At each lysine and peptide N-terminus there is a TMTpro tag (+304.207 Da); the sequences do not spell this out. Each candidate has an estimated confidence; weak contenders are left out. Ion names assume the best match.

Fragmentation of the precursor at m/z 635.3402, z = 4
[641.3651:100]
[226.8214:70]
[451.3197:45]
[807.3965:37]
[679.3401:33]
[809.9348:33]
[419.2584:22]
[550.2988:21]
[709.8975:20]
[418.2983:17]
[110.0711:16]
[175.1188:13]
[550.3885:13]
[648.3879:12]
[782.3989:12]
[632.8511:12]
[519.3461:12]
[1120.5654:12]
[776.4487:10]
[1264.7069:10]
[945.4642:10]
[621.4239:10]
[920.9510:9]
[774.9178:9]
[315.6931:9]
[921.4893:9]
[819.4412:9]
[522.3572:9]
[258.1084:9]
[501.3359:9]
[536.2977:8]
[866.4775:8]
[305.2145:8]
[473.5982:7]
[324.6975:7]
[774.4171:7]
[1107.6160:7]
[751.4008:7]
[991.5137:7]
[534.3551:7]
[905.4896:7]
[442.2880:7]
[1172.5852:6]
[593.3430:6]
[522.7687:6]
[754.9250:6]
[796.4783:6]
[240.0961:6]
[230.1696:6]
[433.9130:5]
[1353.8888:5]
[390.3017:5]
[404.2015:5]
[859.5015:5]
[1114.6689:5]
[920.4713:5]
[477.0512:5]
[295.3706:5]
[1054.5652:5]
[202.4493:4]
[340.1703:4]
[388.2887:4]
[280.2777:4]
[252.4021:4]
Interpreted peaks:
ion	m/z
immonium H	110.07
y1	175.12
internal EQ-H2O	240.10
internal EQ	258.11
cleaved tag	305.21
b1	419.26
y12 3+	473.60
y9 2+	536.30
b2	550.30
y11-NH3 2+	632.85
y11 2+	641.37
b3	679.34
y12 2+	709.90
y13 2+	774.42
y13 2+ isotope	774.92
y7-NH3	796.48
b4	807.40
y14 2+	809.93
y15 2+	866.48
b5	920.47
y16-H2O 2+	921.49
b6	991.51
y9-NH3	1054.57
b7	1120.57
y11-NH3	1264.71
Sequence: NMEQIAEHPLEENLAALRR (99%)
PTMs: only the fixed ones
Precursor error: -1.1 ppm
Bond coverage: 10 of 18
Observed mass: 2537.332 Da
Stretches of unproven order: P9-L10, E11-R18

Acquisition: Protease for the digest: trypsin. Acquired on Orbitrap Fusion Lumos.